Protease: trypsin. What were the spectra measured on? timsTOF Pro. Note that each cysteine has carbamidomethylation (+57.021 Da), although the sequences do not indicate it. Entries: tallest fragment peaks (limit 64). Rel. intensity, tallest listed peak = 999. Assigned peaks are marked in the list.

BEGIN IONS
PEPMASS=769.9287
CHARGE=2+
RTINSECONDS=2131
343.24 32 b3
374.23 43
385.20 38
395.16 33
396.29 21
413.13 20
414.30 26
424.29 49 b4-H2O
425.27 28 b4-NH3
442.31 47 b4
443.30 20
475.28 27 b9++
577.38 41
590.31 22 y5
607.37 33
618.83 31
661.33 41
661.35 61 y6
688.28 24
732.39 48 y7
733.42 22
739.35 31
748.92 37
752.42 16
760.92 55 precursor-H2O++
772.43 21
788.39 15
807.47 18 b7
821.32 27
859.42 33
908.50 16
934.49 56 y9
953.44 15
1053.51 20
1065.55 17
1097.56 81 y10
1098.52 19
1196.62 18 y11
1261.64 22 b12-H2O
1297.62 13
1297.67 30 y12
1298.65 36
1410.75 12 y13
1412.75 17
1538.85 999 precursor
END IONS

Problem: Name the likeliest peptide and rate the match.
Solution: KITVYTTAADTNLK, 99%

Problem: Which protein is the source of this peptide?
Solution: Glucosylceramidase (SAMN05444388_101372, A0A1M5GE51), residues 37 to 50.

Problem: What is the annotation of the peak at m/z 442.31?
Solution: Peak m/z 442.31 -> b4: the first 4 residues (KITV), charge 1+.

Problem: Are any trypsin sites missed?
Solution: The sequence shows 1: after K1.